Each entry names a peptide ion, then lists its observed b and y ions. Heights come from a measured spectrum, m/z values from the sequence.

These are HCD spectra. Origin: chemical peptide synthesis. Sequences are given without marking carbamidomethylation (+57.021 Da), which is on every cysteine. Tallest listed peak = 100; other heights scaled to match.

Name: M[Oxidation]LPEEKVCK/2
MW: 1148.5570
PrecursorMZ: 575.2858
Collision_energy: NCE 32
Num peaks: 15
147.113 6 y1
261.127 20 b2
307.143 11 y2
358.180 2 b3
396.700 1 y6(2+)
406.212 6 y3
445.226 53 y7(2+)
501.768 2 y8(2+)
534.307 7 y4
616.265 1 b5
663.349 12 y5
792.392 7 y6
843.428 1 b7
889.445 100 y7
1002.529 3 y8

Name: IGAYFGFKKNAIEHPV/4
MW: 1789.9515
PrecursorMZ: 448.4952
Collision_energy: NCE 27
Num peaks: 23
171.113 9 b2
215.139 65 y2
242.150 2 b3
333.184 1 y6(2+)
352.198 5 y3
405.213 1 b4
454.253 4 y8(2+)
462.922 13 y12(3+)
481.241 8 y4
517.277 45 y13(3+)
518.301 6 y9(2+)
526.281 3 b14(3+)
540.956 16 y14(3+)
559.963 100 y15(3+)
591.835 8 y10(2+)
594.325 7 y5
620.346 78 y11(2+)
665.362 6 y6
693.880 89 y12(2+)
775.412 32 y13(2+)
779.405 5 y7
907.500 5 y8
1035.595 2 y9

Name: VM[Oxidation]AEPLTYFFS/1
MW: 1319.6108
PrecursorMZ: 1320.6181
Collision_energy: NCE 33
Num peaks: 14
247.111 100 b2
253.118 12 y2
318.148 94 b3
400.187 6 y3
447.191 81 b4
544.244 9 b5
563.250 2 y4
657.328 16 b6
664.298 2 y5
758.375 9 b7
777.382 1 y6
874.435 13 y7
921.439 6 b8
1068.507 2 b9

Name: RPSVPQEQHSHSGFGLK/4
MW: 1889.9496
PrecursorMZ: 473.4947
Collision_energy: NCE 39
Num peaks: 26
147.113 42 y1
159.113 6 y3(2+)
254.161 32 b2
260.197 7 y2
269.161 3 b5(2+)
317.218 14 y3
341.193 84 b3
373.203 2 y7(2+)
416.719 2 y8(2+)
428.546 2 b11(3+)
440.262 100 b4
464.287 5 y4
485.249 9 y9(2+)
521.308 13 y5
530.270 2 b9(2+)
549.278 2 y10(2+)
608.340 20 y6
642.316 2 b11(2+)
665.373 6 b6
726.355 4 y13(2+)
745.399 10 y7
794.416 2 b7
832.431 16 y8
922.474 2 b8
969.490 9 y9
1059.533 2 b9